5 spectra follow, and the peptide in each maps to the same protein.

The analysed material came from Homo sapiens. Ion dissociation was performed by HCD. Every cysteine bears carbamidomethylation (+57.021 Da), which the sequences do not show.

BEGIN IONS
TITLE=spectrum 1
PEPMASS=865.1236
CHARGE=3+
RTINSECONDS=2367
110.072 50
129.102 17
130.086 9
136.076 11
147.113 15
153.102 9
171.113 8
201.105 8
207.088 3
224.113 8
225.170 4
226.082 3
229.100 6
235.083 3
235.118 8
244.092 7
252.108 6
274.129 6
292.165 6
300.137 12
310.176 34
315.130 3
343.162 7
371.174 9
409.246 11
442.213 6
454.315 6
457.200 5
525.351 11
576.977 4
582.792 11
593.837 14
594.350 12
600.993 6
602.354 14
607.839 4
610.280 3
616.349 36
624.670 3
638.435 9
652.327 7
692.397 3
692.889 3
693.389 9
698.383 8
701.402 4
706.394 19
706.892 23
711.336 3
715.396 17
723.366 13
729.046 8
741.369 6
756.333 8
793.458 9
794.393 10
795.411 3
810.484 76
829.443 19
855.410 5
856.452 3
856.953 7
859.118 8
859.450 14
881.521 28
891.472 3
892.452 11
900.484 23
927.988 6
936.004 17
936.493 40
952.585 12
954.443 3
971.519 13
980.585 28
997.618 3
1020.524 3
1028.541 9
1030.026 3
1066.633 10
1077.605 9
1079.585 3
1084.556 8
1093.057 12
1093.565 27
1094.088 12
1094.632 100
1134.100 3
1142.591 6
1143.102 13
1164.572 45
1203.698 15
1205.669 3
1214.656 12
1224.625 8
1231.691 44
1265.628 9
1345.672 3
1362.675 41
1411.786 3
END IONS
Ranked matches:
1) RLAIALGDAVNHPTPMAAAANEVYK (prob. 0.99)
Annotation: 147.113 [y1] | 310.176 [y2] | 409.246 [y3] | 652.327 [y5] | 723.366 [y6] | 1164.572 [y11] | 582.792 [y11^2] | 1265.628 [y12] | 1362.675 [y13] | 892.452 [y17^2] | 454.315 [b4] | 525.351 [b5] | 638.435 [b6] | 810.484 [b8] | 881.521 [b9] | 980.585 [b10] | 1094.632 [b11] | 1231.691 [b12] | 616.349 [b12^2] | 715.396 [b14^2] | 829.443 [b16^2] | 900.484 [b18^2] | 936.004 [b19^2] | 971.519 [b20^2] | 1028.541 [b21^2] | 1093.057 [b22^2] | 1142.591 [b23^2] | 129.102 [y1-H2O] | 130.086 [y1-NH3] | 292.165 [y2-H2O] | 741.369 [y14-H2O^2] | 793.458 [b8-NH3] | 1077.605 [b11-NH3] | 1214.656 [b12-NH3] | 607.839 [b12-NH3^2] | 1411.786 [b14-H2O] | 706.394 [b14-H2O^2] | 706.892 [b14-NH3^2] | 856.452 [b17-NH3^2] | 891.472 [b18-H2O^2] | 1084.556 [b22-NH3^2] | 1066.633 [a11] | 1203.698 [a12] | 859.118 [prec-H2O^3] | 859.450 [prec-NH3^3] | 171.113 [int LG] | 201.105 [int PM-CO] | 224.113 [int NH-CO] | 226.082 [int NE-H2O] | 229.100 [int PM] | 235.118 [int HP] | 244.092 [int NE] | 252.108 [int NH] | 300.137 [int PMA] | 315.130 [int ANE] | 343.162 [int NEV] | 371.174 [int PMAA] | 442.213 [int PMAAA] | 110.072 [H immonium] | 136.076 [Y immonium] | 856.953 [b17-NH3^2 13C] | 1093.565 [b22^2 13C] | 1143.102 [b23^2 13C]

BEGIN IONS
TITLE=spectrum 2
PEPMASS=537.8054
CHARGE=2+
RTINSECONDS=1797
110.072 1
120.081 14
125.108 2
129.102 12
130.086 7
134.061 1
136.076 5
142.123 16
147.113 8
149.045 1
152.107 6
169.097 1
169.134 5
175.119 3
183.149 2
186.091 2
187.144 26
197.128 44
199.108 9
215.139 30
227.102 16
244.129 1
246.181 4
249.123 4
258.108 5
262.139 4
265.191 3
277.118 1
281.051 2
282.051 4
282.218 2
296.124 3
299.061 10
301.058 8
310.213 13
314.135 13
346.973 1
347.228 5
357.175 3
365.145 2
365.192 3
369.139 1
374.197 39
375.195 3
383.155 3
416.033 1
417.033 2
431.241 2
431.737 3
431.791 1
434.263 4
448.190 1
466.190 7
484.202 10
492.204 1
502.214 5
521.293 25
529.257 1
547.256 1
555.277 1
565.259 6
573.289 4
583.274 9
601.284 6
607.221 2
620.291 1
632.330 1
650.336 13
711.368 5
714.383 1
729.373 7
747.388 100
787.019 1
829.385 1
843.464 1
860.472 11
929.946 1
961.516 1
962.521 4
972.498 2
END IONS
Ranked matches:
1) LTIPESSTVK (prob. 0.99)
Annotation: 147.113 [y1] | 246.181 [y2] | 347.228 [y3] | 434.263 [y4] | 521.293 [y5] | 650.336 [y6] | 747.388 [y7] | 374.197 [y7^2] | 860.472 [y8] | 961.516 [y9] | 215.139 [b2] | 129.102 [y1-H2O] | 130.086 [y1-NH3] | 632.330 [y6-H2O] | 729.373 [y7-H2O] | 365.192 [y7-H2O^2] | 197.128 [b2-H2O] | 310.213 [b3-H2O] | 187.144 [a2] | 199.108 [int PE-CO] | 227.102 [int PE] | 296.124 [int PES-H2O] | 314.135 [int PES] | 502.214 [int PESST] | 601.284 [int PESSTV]

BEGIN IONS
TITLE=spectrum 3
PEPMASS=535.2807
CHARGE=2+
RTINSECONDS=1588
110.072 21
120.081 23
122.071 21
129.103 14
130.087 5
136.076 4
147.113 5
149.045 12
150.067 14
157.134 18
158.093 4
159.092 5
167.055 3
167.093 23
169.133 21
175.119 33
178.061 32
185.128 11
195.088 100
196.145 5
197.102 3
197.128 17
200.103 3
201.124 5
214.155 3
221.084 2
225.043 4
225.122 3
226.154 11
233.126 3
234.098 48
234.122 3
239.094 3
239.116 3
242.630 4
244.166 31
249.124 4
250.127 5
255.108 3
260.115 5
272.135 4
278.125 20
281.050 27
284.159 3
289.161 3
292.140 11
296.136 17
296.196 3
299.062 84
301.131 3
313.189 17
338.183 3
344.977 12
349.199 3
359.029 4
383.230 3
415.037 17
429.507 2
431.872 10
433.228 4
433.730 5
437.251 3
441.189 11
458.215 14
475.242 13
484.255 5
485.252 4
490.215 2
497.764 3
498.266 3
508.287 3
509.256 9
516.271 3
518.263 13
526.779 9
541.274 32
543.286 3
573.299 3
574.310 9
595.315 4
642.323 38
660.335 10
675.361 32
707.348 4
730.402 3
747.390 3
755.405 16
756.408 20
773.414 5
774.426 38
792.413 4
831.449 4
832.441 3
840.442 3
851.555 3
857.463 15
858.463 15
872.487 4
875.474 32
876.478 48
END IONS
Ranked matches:
1) GHTVTVWNR (prob. 0.99)
Annotation: 175.119 [y1] | 289.161 [y2] | 475.242 [y3] | 574.310 [y4] | 675.361 [y5] | 338.183 [y5^2] | 774.426 [y6] | 875.474 [y7] | 195.088 [b2] | 296.136 [b3] | 595.315 [b6] | 158.093 [y1-NH3] | 272.135 [y2-NH3] | 458.215 [y3-NH3] | 857.463 [y7-H2O] | 497.764 [y8-H2O^2] | 278.125 [b3-H2O] | 167.093 [a2] | 110.072 [H immonium] | 159.092 [W immonium] | 498.266 [y8-H2O^2 13C] | 858.463 [y7-H2O 13C]

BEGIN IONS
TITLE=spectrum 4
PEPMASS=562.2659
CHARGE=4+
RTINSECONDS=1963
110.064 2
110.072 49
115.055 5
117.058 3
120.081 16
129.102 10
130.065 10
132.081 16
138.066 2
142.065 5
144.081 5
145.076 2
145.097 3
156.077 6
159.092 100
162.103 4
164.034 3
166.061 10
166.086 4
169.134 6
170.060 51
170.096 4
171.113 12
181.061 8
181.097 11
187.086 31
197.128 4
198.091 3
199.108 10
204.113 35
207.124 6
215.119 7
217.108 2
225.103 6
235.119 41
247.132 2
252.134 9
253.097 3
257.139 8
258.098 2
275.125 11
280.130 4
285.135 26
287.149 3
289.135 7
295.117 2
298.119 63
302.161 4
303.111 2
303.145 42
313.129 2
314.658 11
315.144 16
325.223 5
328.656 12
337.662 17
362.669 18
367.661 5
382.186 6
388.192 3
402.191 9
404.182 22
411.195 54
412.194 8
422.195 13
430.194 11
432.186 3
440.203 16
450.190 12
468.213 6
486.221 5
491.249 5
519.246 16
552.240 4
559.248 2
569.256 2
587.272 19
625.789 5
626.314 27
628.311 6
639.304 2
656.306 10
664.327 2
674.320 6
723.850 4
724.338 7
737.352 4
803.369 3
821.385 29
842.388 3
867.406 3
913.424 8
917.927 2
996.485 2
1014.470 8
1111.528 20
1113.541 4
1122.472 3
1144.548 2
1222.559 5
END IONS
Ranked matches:
1) WQPTASEPVKDADPHFHHF (prob. 0.99)
Annotation: 166.086 [y1] | 303.145 [y2] | 440.203 [y3] | 587.272 [y4] | 724.338 [y5] | 362.669 [y5^2] | 821.385 [y6] | 411.195 [y6^2] | 1122.472 [y9] | 625.789 [y10^2] | 723.850 [y12^2] | 867.406 [y15^2] | 917.927 [y16^2] | 315.144 [b2] | 412.194 [b3] | 996.485 [b9] | 285.135 [y2-H2O] | 422.195 [y3-H2O] | 298.119 [b2-NH3] | 287.149 [a2] | 169.134 [int PV-CO] | 171.113 [int PT-CO] | 181.097 [int PT-H2O] | 197.128 [int PV] | 199.108 [int PT] | 207.124 [int PH-CO] | 235.119 [int PH] | 247.132 [int HH-CO] | 275.125 [int HH] | 325.223 [int PVK] | 382.186 [int PHF] | 430.194 [int KDAD] | 486.221 [int PTASE] | 519.246 [int PHFH] | 559.248 [int HFHH] | 626.314 [int PVKDAD] | 656.306 [int PHFHH] | 110.072 [H immonium] | 120.081 [F immonium] | 159.092 [W immonium]

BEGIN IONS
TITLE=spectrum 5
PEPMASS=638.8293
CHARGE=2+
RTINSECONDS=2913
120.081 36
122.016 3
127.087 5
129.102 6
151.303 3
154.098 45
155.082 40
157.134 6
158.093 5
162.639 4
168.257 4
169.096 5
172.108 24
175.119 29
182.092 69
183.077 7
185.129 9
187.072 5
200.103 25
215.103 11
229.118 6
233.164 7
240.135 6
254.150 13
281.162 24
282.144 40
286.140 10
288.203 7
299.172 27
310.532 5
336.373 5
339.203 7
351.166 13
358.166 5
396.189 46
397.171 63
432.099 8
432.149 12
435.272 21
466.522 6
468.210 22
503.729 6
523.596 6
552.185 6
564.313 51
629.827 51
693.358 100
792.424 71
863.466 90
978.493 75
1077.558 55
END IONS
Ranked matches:
1) QAVDAVEEFLR (prob. 0.99)
Annotation: 175.119 [y1] | 288.203 [y2] | 435.272 [y3] | 564.313 [y4] | 693.358 [y5] | 792.424 [y6] | 863.466 [y7] | 978.493 [y8] | 1077.558 [y9] | 200.103 [b2] | 299.172 [b3] | 158.093 [y1-NH3] | 182.092 [b2-H2O] | 183.077 [b2-NH3] | 281.162 [b3-H2O] | 282.144 [b3-NH3] | 396.189 [b4-H2O] | 397.171 [b4-NH3] | 468.210 [b5-NH3] | 172.108 [a2] | 629.827 [prec-H2O^2] | 187.072 [int DA] | 215.103 [int VD] | 229.118 [int VE] | 286.140 [int AVD] | 120.081 [F immonium]

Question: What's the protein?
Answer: Cytokine-like nuclear factor N-PAC (GLYR1, Q49A26).

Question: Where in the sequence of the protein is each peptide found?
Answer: QAVDAVEEFLR (81-91), LTIPESSTVK (181-190), WQPTASEPVKDADPHFHHF (202-220), GHTVTVWNR (290-298), RLAIALGDAVNHPTPMAAAANEVYK (508-532).

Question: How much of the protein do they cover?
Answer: In residues: 74 of 553, or 13%.